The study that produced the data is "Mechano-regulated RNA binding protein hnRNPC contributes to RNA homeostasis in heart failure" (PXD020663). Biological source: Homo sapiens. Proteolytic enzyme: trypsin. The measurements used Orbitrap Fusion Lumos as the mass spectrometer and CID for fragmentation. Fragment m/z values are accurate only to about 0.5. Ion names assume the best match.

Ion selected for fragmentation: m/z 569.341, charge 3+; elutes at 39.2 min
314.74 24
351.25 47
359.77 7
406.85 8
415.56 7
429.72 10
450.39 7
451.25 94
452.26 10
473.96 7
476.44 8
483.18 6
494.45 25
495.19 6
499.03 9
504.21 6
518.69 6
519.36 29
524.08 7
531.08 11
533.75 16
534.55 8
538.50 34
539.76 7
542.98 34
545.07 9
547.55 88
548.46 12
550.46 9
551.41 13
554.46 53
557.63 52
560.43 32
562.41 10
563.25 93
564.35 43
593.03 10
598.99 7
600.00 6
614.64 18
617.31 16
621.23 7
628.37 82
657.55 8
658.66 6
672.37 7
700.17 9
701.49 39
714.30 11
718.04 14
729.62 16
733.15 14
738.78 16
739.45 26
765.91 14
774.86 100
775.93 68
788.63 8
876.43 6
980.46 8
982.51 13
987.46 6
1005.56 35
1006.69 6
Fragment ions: [(451.25, "y1 +K[TMTpro]"), (701.49, "y3 +HL"), (351.25, "y3++"), (504.21, "b2 +[TMTpro]-AQ"), (617.31, "b3 +I"), (876.43, "b6 +TGT"), (1005.56, "b7 +E"), (628.37, "b9++ +HL"), (429.72, "b6-H2O++"), (987.46, "b7-H2O"), (494.45, "b7-H2O++ or y6++"), (452.26, "y1 isotope"), (1006.69, "b7 isotope")]
Assignment: [TMTpro]-AQITGTEHLK[TMTpro]
Chance of being right: 0.99
Molecular formula: C63[13C]14H130N16[15N]4O22 | Calculated monoisotopic mass: 1705.0020 Da | Bond coverage: 5 of 9 | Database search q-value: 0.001 | Protein match: PDZ and LIM domain protein 5 (PDLIM5, Q96HC4) | Organism: Homo sapiens | Neutral mass: 1705.001 Da